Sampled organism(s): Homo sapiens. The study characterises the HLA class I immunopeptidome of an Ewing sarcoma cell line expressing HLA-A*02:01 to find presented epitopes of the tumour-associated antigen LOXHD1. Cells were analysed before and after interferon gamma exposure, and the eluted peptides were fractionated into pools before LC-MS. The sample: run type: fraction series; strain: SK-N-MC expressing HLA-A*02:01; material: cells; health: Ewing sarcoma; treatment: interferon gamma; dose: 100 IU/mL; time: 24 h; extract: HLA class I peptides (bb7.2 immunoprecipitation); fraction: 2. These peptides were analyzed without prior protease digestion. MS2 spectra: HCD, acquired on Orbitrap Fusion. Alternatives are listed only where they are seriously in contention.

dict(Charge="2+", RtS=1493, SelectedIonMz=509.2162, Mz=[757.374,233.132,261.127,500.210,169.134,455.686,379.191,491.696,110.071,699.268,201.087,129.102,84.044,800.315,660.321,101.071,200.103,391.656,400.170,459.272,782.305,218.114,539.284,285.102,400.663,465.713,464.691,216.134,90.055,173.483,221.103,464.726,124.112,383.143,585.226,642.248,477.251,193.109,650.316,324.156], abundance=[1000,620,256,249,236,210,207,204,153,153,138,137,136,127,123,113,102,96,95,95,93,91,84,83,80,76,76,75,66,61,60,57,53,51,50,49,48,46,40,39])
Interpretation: HM[Oxidation]WNGGTQA
Match confidence: 99%
Formula: C42H60N14O14S | Calculated mass: 1016.4134 Da | Bonds covered: 6 of 8 | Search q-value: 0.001 | Organism: Homo sapiens
What each peak is: 90.06 = y1; 218.11 = y2; 285.10 = b2; 585.23 = b4; 642.25 = b5; 699.27 = b6; 800.32 = b7; 400.66 = b7++; 464.69 = b8++; 200.10 = y2-H2O; 201.09 = y2-NH3; 221.10 = b2-CH4SO; 782.31 = b7-H2O; 391.66 = b7-H2O++; 455.69 = b8-H2O++; 500.21 = prec-H2O++; 84.04 = imm(Q-NH3); 101.07 = imm(Q); 110.07 = imm(H)